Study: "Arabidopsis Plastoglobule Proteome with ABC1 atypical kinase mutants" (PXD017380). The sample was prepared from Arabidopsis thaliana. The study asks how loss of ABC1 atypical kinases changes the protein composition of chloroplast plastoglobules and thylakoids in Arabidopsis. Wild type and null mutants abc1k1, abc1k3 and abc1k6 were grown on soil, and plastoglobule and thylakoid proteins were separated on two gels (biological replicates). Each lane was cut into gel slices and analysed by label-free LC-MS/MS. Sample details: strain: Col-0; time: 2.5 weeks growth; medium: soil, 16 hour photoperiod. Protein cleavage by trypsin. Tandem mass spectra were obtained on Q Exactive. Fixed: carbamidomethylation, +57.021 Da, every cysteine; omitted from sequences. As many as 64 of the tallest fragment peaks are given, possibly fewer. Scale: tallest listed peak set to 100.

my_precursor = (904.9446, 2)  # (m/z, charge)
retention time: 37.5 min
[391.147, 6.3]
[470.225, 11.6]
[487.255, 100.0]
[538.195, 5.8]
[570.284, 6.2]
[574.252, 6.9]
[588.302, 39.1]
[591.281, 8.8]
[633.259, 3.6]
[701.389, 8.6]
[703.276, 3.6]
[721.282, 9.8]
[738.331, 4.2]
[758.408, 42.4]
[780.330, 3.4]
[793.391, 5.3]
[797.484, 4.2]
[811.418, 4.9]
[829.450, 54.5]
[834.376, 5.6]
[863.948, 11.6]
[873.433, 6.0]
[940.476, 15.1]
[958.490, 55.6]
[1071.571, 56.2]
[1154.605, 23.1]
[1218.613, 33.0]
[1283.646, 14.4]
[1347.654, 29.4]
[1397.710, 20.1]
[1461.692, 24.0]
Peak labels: [(487.255, "y4"), (588.302, "y5"), (701.389, "y6"), (758.408, "y7"), (829.450, "y8"), (958.490, "y9"), (1071.571, "y10"), (1218.613, "y11"), (1347.654, "y12"), (1461.692, "y13"), (591.281, "b5"), (470.225, "y4-NH3"), (940.476, "y9-H2O"), (1154.605, "y11-CH4SO"), (574.252, "b5-NH3"), (834.376, "b7-NH3")]
Best hit: SLFNEM[Oxidation]LEAGLTPNEK - almost certain, 99%
Modified residues: oxidation on M6
Chemical formula: C78H125N19O28S
Theoretical neutral mass: 1807.8662 Da
Taxon: Arabidopsis thaliana
Neutral mass: 1807.875 Da